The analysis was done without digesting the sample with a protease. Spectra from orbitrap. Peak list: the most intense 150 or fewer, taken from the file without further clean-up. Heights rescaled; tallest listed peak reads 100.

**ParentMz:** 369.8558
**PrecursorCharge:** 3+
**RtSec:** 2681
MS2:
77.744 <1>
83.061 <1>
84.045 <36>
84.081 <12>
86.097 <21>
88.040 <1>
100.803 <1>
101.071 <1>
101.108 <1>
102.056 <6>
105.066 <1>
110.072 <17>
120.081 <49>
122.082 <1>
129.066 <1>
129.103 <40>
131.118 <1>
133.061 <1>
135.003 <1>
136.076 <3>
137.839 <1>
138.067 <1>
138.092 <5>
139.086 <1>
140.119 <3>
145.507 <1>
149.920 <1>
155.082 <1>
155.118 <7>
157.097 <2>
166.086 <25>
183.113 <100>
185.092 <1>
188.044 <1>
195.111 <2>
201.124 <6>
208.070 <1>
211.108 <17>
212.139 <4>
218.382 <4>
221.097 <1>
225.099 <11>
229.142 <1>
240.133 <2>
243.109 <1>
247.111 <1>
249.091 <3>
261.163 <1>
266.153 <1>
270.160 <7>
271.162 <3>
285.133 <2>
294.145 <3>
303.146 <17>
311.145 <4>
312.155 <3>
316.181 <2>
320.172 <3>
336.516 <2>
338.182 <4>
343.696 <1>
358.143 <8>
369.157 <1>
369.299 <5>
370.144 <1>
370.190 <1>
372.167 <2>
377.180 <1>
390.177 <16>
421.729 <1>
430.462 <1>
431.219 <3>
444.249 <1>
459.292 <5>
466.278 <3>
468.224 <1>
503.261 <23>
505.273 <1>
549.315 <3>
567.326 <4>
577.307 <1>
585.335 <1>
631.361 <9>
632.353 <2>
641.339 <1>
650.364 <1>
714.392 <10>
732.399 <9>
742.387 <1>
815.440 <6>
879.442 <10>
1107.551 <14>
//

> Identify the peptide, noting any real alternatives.
EVM(ox)TKLSHF
Chance of being right: 0.99

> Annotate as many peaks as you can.
84.045 -> immonium E-H2O, 84.081 -> immonium K-NH3, 86.097 -> immonium L/I, 101.108 -> immonium K, 102.056 -> a1, 110.072 -> immonium H, 120.081 -> immonium F, 166.086 -> y1, 201.124 -> a2, 211.108 -> b2-H2O, 221.097 -> M(ox)T-CO internal, 225.099 -> SH internal, 247.111 -> VM(ox) internal, 249.091 -> M(ox)T internal, 285.133 -> y2-H2O, 294.145 -> b5-H2O^2, 303.146 -> y2, 312.155 -> b3-CH4SO, 316.181 -> y5^2, 320.172 -> LSH-H2O internal, 338.182 -> LSH internal, 358.143 -> b3-H2O, 372.167 -> y3-H2O, 390.177 -> y3, 431.219 -> y7-H2O^2, 466.278 -> KLSH internal, 503.261 -> y4, 631.361 -> y5, 714.392 -> y6-H2O, 732.399 -> y6, 815.440 -> y7-CH4SO, 879.442 -> y7, 1107.551 -> p